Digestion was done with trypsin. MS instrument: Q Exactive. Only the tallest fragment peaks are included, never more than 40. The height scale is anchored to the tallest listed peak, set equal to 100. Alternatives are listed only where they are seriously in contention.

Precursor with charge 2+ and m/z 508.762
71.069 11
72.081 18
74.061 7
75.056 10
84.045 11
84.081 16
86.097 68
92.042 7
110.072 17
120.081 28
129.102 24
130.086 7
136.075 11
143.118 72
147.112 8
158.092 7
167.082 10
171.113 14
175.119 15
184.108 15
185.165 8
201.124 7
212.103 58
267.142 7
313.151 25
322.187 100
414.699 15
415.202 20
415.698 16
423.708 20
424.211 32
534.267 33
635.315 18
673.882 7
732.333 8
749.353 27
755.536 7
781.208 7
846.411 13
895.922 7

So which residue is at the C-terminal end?
That is arginine (R).

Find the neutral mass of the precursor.
The neutral mass is 1015.509 Da, from (m/z − 1.00728) × 2.

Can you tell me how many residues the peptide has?
Number of residues: 9.

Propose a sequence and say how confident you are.
* GIPNTPDFR, secure, 99%

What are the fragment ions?
175.119 (y1), 322.187 (y2), 534.267 (y4), 635.315 (y5), 749.353 (y6), 846.411 (y7), 423.708 (y7 2+), 171.113 (b2), 158.092 (y1-NH3), 732.333 (y6-NH3), 414.699 (y7-H2O 2+), 143.118 (a2), 184.108 (int. PN-CO), 212.103 (int. PN), 313.151 (int. PNT), 74.061 (imm T), 86.097 (imm L/I), 120.081 (imm F)

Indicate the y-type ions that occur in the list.
y1, y2, y4, y5, y6 and y7.

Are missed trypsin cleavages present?
No.